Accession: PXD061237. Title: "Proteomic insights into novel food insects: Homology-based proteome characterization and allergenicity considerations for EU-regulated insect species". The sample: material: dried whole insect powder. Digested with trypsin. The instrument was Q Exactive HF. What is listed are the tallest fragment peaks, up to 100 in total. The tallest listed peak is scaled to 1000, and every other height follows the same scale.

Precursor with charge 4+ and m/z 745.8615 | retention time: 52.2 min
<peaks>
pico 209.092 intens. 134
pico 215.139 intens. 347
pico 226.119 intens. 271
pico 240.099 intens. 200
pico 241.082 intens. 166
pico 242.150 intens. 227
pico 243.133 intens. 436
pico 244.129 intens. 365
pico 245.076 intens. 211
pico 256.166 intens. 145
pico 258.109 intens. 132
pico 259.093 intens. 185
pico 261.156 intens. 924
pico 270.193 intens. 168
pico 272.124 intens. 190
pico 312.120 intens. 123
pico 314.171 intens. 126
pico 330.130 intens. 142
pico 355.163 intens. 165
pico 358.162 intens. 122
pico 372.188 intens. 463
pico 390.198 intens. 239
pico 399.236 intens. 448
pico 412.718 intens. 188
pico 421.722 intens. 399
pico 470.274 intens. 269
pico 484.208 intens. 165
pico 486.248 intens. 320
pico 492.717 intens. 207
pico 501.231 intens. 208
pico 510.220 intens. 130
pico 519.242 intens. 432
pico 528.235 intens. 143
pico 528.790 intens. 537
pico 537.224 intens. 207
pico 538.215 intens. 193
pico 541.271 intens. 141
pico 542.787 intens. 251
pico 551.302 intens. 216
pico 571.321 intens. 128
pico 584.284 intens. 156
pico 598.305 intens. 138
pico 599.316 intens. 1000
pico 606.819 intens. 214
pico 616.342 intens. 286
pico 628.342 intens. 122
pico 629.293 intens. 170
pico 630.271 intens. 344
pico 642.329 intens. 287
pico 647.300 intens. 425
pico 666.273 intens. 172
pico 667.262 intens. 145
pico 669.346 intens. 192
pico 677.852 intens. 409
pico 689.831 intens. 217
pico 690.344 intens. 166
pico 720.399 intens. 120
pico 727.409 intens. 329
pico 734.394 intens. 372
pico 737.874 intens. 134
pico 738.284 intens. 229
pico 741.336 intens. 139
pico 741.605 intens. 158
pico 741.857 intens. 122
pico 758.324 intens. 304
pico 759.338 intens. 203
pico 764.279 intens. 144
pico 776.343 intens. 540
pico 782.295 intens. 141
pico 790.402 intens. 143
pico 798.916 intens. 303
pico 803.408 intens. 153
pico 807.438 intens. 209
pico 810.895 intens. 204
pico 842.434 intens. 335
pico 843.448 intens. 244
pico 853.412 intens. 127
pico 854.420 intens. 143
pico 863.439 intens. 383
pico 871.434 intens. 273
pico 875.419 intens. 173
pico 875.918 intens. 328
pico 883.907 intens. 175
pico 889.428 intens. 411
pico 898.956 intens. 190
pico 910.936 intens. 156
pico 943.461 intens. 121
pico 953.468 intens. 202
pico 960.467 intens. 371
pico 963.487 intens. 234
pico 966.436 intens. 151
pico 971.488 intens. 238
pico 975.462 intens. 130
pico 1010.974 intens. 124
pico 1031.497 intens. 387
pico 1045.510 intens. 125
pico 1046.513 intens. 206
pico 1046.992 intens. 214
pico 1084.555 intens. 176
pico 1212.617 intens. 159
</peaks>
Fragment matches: 215.139 int. LE-CO | 240.099 int. EQ-H2O | 241.082 int. EE-H2O | 242.150 int. LQ | 243.133 int. LE | 244.129 y2-NH3+ | 245.076 int. DE | 256.166 int. AAL | 258.109 int. EQ | 259.093 int. EE | 261.156 y2+ | 270.193 b2+ | 272.124 int. AEA | 312.120 int. EAE-H2O | 314.171 int. LEA | 330.130 int. EAE | 358.162 int. DEL | 372.188 y3-H2O+ | 390.198 y3+ | 399.236 b3+ | 412.718 b7-H2O++ | 421.722 b7++ | 470.274 b4+ | 486.248 b8++ | 501.231 y4-H2O+ | 519.242 y4+ | 542.787 b9++ | 571.321 a5+ | 598.305 b10-NH3++ | 599.316 b5+ | 606.819 b10++ | 629.293 y5-H2O+ | 630.271 y5-NH3+ | 642.329 b11++ | 647.300 y5+ | 669.346 b12-NH3++ | 677.852 b12++ | 727.409 b6+ | 734.394 b13++ | 741.605 prec-NH3++++ | 741.857 prec-NH3++++ isotope | 758.324 y6-H2O+ | 776.343 y6+ | 790.402 b14-NH3++ | 798.916 b14++ | 842.434 b7+ | 875.419 b15++ | 875.918 b15++ isotope | 889.428 y7+ | 910.936 b16++ | 953.468 b8-H2O+ | 960.467 y8+ | 971.488 b8+ | 975.462 b17++ | 1010.974 b18++ | 1031.497 y9+ | 1084.555 b9+ | 1212.617 b10+
Matches:
#1 RLEAEKDELQAALEEAEAALEQEENK plus an aluminium ion in place of three protons (+23.958 Da), site not determined (0.90)